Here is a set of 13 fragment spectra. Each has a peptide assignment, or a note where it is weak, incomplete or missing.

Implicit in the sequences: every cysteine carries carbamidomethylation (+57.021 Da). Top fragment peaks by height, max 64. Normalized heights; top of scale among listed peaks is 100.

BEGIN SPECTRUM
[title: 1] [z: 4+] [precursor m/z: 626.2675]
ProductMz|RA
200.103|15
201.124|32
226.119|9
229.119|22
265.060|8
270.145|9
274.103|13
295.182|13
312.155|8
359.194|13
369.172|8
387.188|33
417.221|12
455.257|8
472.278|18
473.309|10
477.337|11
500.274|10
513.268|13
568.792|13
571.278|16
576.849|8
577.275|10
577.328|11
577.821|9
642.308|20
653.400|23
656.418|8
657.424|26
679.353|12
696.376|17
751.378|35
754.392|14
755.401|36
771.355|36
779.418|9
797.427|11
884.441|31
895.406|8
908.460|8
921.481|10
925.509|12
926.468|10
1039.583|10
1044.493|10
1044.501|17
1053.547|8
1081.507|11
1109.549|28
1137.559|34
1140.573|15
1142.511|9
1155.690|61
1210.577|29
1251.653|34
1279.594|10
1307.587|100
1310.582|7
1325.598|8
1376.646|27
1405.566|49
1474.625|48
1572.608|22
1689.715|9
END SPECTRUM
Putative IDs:
#1 AQSVSLEGSAPS[+79.9663]PS[+79.9663]PMHSHHHR[+6.0201] - fair, 75%
Assigned peaks:
b2 200.103
y3 455.257
y5 679.353
y8 1044.501
y10-98 1210.577
y12-98 1474.625
y12 1572.608
y15-98 1689.715

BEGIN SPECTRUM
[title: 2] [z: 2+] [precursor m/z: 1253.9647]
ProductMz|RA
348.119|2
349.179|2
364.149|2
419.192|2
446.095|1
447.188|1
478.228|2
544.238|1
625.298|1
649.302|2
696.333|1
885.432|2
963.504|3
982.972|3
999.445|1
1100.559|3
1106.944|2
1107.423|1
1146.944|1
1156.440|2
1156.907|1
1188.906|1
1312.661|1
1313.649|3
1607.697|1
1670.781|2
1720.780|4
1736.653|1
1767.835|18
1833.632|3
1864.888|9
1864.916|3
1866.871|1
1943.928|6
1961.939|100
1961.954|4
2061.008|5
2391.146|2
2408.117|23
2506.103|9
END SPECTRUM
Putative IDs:
#1 LNDLDS[+79.9663]DSNLDEEES[+79.9663]EDEFK[+4.0251] - speculative, 30%
#2 LNDLDSDS[+79.9663]NLDEEES[+79.9663]EDEFK[+4.0251] - speculative, 25%
Assigned peaks (top candidate):
y19-17^2 1188.906

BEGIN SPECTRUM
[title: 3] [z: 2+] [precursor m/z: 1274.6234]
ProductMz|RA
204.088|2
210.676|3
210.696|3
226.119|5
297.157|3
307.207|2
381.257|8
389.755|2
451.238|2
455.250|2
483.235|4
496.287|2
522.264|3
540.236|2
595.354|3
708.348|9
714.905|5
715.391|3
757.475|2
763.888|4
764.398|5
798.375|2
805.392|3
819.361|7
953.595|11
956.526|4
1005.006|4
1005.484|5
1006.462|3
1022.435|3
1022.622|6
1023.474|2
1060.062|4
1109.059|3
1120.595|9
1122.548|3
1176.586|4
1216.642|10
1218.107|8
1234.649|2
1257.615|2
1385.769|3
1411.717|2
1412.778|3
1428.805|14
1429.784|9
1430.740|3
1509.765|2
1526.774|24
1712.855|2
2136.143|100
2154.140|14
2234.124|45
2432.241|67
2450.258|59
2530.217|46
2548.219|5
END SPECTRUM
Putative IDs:
#1 QADPQPQAWPPPDS[+79.9663]PVR[+6.0201]VDTVR[+6.0201] - good, 90%
Formula: C96[13C]12H167N32O37P | Precursor error: +0.5 ppm | Intensity explained: 49% | Backbone bonds with an ion: 10 of 21 | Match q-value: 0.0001
Assigned peaks:
internal PQ 226.119
internal PQA 297.157
y3 381.257
internal PQAW 483.235
y4 496.287
b5 540.236
y5 595.354
internal PQPQAW 708.348
y13-98^2 714.905
y6 757.475
y13^2 763.888
b8-17 819.361
y8 953.595
y17^2 1005.006
y9-98 1022.622
y19-17^2 1109.059
y9 1120.595
y12-18 1411.717
y13-98 1428.805
y13-17 1509.765
y13 1526.774
y14 1712.855
y19-98 2136.143
y19 2234.124

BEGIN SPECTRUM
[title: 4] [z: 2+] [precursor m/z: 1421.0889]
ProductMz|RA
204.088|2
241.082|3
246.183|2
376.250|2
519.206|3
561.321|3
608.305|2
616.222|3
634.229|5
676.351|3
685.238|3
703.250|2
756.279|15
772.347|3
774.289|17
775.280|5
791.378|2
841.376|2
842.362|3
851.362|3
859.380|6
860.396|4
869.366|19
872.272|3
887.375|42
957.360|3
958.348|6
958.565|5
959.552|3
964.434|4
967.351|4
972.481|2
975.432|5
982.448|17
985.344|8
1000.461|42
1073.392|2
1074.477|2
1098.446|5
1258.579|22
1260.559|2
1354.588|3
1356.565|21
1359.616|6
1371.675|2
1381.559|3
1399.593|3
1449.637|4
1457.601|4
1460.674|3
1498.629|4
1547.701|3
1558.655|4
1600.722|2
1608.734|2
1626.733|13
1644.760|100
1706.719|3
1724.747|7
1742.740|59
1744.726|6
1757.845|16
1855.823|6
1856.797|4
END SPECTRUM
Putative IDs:
#1 DSGSDTAS[+79.9663]AIIPSTTPSVDS[+79.9663]DDESVVK at M+1 - tentative, 60%
#2 DSGS[+79.9663]DTASAIIPSTTPSVDS[+79.9663]DDESVVK at M+1 - speculative, 15%
#3 DS[+79.9663]GSDTASAIIPSTTPSVDS[+79.9663]DDESVVK at M+1 - speculative, 15%
#4 DSGSDT[+79.9663]ASAIIPSTTPSVDS[+79.9663]DDESVVK at M+1 - speculative, 5%
Assigned peaks (top candidate):
y2 246.183
y5 561.321
b7-18 616.222
b7 634.229
y6 676.351
b8-98 703.250
b9-98 774.289
y7 791.378
y8-98 860.396
b9 872.272
b10-98 887.375
a10 957.360
b10-18 967.351
y9-98 975.432
b10 985.344
b11-98 1000.461
y9 1073.392
y10-98 1074.477
b11 1098.446
y12-98 1258.579
y12 1356.565
y13-98 1359.616
y13 1457.601
y14-98 1460.674
y15-98 1547.701
y14 1558.655
y16-98 1644.760
y16-18 1724.747
y16 1742.740
y17-98 1757.845
y17 1855.823

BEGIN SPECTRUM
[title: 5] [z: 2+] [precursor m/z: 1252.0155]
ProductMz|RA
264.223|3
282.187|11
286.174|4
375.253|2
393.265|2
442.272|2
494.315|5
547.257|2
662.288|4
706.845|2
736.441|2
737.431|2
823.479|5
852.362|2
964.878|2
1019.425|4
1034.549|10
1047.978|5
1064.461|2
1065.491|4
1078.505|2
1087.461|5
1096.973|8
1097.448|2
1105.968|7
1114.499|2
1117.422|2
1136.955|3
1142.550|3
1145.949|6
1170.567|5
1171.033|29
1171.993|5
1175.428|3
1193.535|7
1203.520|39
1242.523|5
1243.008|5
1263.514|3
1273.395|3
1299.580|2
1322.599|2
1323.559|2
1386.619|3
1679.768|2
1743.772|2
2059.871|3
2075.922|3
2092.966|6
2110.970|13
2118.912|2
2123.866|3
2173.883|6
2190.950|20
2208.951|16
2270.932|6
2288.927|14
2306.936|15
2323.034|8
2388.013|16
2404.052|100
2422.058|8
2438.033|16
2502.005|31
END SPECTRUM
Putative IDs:
#1 R[+6.0201]EEGS[+79.9663]DIEDEDM[+15.9949]EELLNDTR[+6.0201] - good, 90%
Formula: C82[13C]12H152N27O48PS | Precursor error: +0.8 ppm | Intensity explained: 8% | Backbone bonds with an ion: 5 of 19 | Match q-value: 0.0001
Assigned peaks:
y2 282.187
b5-98 547.257
b6-98 662.288
y6 737.431
b9 1117.422
y9 1142.550
parent-18^2 1243.008
b11-98 1263.514
y11 1386.619
y14-64 1679.768
y14 1743.772
b18-98 2123.866

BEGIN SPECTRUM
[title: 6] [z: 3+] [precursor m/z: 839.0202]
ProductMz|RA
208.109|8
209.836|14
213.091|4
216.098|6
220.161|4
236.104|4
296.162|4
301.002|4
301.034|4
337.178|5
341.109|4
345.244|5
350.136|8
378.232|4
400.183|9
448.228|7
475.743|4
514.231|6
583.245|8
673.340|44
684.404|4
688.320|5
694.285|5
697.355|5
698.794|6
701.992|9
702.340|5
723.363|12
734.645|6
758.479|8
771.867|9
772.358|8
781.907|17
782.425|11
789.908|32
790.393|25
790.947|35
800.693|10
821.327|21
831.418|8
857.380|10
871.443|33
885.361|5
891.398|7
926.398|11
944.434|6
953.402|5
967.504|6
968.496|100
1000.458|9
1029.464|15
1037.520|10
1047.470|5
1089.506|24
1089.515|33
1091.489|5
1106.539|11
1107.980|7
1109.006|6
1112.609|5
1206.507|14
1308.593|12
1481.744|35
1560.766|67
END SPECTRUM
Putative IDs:
#1 SPSQNSQQSFDSSS[+79.9663]PPTPQCHK[+4.0251] - fair, 75%
#2 SPSQNSQQSFDS[+79.9663]SSPPTPQCHK[+4.0251] - speculative, 5%
#3 SPSQNSQQSFDSS[+79.9663]SPPTPQCHK[+4.0251] - speculative, 5%
Assigned peaks (top candidate):
internal PPT 296.162
y5^2 337.178
internal SFD 350.136
b4 400.183
y3 448.228
y8-18^2 475.743
b5 514.231
b6-18 583.245
y5 673.340
y14-17^2 821.327
b8 857.380
y7 871.443
y15-17^2 885.361
b9-18 926.398
y8 968.496
y9-98 1037.520
b10 1091.489
b11 1206.507

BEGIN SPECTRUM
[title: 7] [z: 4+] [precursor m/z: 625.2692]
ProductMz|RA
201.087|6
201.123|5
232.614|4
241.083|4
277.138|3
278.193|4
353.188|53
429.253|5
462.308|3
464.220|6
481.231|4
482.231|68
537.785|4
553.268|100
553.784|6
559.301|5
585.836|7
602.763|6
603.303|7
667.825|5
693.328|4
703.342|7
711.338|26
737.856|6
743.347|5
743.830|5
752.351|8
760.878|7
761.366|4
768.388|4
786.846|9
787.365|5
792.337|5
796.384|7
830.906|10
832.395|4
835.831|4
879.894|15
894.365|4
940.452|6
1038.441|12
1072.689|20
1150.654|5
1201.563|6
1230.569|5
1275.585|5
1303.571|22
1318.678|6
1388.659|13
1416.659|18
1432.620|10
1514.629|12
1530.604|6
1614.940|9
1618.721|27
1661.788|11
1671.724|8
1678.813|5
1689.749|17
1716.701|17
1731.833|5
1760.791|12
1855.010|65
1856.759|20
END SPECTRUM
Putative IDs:
#1 VS[+79.9663]PCHSR[+6.0201]QPS[+79.9663]VISDASAAEGDR[+6.0201] - fair, 75%
#2 VSPCHS[+79.9663]R[+6.0201]QPS[+79.9663]VISDASAAEGDR[+6.0201] - speculative, 15%
Assigned peaks (top candidate):
internal AE 201.087
internal IS 201.123
y4-18^2 232.614
y5^2 277.138
y3 353.188
y4-18 464.220
y4 482.231
y5 553.268
y7-18 693.328
y7 711.338
b13-98^2 752.351
b13-18^2 792.337
b15^2 894.365
b8-98 940.452
b11-98 1303.571
b12-98 1416.659
b12 1514.629
b14-98 1618.721
b15-98 1689.749
b14 1716.701
b16-18 1856.759

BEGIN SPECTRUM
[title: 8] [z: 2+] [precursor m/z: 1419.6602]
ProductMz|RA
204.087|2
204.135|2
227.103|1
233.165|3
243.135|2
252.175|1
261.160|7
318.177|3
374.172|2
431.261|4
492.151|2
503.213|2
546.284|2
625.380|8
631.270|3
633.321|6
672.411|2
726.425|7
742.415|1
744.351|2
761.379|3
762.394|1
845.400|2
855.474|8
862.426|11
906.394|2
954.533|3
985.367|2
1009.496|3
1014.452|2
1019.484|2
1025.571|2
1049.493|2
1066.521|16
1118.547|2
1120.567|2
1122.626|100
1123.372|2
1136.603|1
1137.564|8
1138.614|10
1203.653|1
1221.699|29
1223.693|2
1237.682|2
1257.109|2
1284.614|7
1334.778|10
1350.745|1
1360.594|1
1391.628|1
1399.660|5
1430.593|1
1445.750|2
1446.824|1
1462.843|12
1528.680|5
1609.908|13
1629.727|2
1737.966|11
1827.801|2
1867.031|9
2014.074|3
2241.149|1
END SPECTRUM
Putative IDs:
#1 RIFIEDTDSETEDFAGFTQSDLNGK at M+3 - firm, 99%
Formula: C122H183N31O47 | Intensity explained: 23% | Backbone bonds with an ion: 14 of 24
Assigned peaks:
y2 204.135
y3 318.177
y4 431.261
y5 546.284
y6 633.321
y7-17 744.351
y7 761.379
y8-17 845.400
y8 862.426
y9 1009.496
y10-17 1049.493
y10 1066.521
y11 1137.564
y12 1284.614
y13 1399.660
y14 1528.680
y15 1629.727
y17-18 1827.801

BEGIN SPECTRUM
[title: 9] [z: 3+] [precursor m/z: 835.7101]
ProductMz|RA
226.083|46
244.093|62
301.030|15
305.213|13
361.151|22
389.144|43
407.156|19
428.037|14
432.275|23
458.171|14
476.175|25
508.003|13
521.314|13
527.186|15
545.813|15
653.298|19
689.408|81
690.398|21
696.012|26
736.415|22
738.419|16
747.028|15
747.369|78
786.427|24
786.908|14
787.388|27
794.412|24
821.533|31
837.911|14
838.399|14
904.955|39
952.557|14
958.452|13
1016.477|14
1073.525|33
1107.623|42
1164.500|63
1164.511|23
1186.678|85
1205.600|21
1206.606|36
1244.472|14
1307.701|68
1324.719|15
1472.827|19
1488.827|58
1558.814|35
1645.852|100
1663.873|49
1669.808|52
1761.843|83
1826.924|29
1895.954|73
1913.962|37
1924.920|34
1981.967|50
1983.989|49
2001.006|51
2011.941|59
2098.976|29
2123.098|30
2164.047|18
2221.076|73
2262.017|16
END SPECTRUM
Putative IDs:
#1 ENYSSYSSFSS[+79.9663]PHMK[+4.0251]PAPVGSR[+6.0201] - fair, 75%
#2 ENYSSYSSFS[+79.9663]SPHMK[+4.0251]PAPVGSR[+6.0201] - speculative, 10%
#3 ENYSSYSS[+79.9663]FSSPHMK[+4.0251]PAPVGSR[+6.0201] - speculative, 10%
Assigned peaks (top candidate):
b2-18 226.083
b2 244.093
b3-18 389.144
b3 407.156
b4-18 476.175
y5 521.314
y7 689.408
y8 821.533
y15^2 837.911
y9 952.557
y11 1186.678
y16-98 1663.873
y16 1761.843
y17-98 1826.924
y18-98 1913.962
y17 1924.920
y19-98 2001.006
y18 2011.941
y19 2098.976
y20-98 2164.047
y20 2262.017

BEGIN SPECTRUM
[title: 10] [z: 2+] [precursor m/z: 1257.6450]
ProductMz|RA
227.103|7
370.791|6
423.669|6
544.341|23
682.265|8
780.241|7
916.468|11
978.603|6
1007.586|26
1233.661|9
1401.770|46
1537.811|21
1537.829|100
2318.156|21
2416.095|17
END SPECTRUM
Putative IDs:
#1 T[+79.9663]VSFSAIEVVPAPEPPPATPPQAK[+4.0251] - speculative, 20%
#2 TVSFS[+79.9663]AIEVVPAPEPPPATPPQAK[+4.0251] - speculative, 20%
#3 TVS[+79.9663]FSAIEVVPAPEPPPATPPQAK[+4.0251] - speculative, 15%
Assigned peaks (top candidate):
y5 544.341
b9-98 916.468
y10 1007.586
y12 1233.661
y14 1401.770

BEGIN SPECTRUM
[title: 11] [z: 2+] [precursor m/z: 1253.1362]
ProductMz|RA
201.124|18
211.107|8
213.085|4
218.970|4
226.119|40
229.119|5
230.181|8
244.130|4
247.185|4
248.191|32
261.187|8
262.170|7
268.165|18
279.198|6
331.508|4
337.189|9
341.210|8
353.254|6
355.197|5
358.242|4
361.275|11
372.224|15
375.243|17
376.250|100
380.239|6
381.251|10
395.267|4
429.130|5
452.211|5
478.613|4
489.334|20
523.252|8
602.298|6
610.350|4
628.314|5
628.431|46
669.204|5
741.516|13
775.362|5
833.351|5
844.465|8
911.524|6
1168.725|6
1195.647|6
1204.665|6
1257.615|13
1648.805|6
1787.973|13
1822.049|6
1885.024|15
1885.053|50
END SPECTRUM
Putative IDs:
#1 EGPVAS[+79.9663]PPFM[+15.9949]DLEQAVLPAVIPK[+4.0251] - good, 90%
Formula: C111H174[2H]4N25O36PS | Precursor error: +0.1 ppm | Intensity explained: 34% | Backbone bonds with an ion: 7 of 22 | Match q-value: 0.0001
Assigned peaks:
y2-18 230.181
y2 248.191
internal PVA 268.165
y3 361.275
internal AVLP 381.251
b6-98 523.252
y6 628.431
y7 741.516
y11 1168.725
y16 1787.973
y17 1885.053

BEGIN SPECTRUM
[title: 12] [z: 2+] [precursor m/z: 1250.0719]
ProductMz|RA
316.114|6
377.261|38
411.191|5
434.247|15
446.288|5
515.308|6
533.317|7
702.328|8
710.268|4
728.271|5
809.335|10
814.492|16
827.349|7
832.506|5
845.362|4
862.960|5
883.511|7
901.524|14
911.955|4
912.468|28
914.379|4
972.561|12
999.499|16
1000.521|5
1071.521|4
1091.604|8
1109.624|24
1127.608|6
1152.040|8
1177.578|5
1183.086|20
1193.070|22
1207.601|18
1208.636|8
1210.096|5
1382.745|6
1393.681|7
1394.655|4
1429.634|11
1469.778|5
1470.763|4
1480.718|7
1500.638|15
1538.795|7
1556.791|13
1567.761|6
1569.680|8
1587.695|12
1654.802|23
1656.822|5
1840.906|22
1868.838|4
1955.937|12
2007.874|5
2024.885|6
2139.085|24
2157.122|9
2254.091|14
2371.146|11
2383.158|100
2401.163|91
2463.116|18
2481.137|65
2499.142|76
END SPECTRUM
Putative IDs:
#1 EDALDDSVSSSSVHASPLASS[+79.9663]PVR[+6.0201] - firm, 98%
Formula: C93[13C]6H162N29O44P | Precursor error: +0.9 ppm | Intensity explained: 49% | Backbone bonds with an ion: 14 of 23
Assigned peaks:
b3 316.114
y3 377.261
b4-18 411.191
y4-98 446.288
y5-98 533.317
y6 702.328
b7-18 728.271
y8-98 814.492
b8-18 827.349
b8 845.362
y9-98 901.524
y18-18^2 911.955
y8 912.468
b9-18 914.379
y10-98 972.561
y9 999.499
y11-98 1109.624
y11 1207.601
y14-98 1382.745
y13 1393.681
b14 1429.634
y15-98 1469.778
y14 1480.718
b15 1500.638
y16-98 1556.791
y15 1567.761
b16-18 1569.680
b16 1587.695
y16 1654.802
y18 1840.906
b19 1868.838
y19 1955.937
b21-98 2024.885
y22-98 2157.122
parent 2499.142

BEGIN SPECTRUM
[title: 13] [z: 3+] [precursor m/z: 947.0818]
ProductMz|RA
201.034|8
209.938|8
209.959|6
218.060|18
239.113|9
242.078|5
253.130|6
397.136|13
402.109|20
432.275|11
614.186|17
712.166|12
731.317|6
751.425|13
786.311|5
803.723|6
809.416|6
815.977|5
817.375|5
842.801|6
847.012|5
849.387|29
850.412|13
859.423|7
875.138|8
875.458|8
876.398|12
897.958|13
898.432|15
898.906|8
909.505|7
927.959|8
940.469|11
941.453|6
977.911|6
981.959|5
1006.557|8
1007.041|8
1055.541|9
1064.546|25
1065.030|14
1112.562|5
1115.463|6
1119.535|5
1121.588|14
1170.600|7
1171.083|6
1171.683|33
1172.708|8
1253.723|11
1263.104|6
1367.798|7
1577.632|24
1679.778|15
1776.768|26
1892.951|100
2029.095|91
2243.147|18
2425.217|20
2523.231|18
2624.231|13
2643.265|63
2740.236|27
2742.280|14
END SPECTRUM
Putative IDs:
#1 GCDS[+79.9663]PDPDTSYVLT[+79.9663]PHTEEK[+4.0251]YK[+4.0251]K[+4.0251] - good, 85%
Formula: C115H165[2H]12N29O48P2S | Precursor error: -0.5 ppm | Intensity explained: 20% | Backbone bonds with an ion: 5 of 22
Assigned peaks:
b2 218.060
b4-98 402.109
b6-98 614.186
b6 712.166
y15-98^2 909.505
y17-18^2 1055.541
y17^2 1064.546
y19-98^2 1121.588
y19^2 1170.600
y9 1171.683
y11-98 1367.798
y18 2243.147

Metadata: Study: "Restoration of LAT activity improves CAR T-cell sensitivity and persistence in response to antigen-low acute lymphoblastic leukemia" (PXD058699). The biological source of the sample is Homo sapiens. The protease here was trypsin. The instrument was Q Exactive HF-X. Where isotope peaks gave a fragment's charge, it was converted to its singly charged m/z.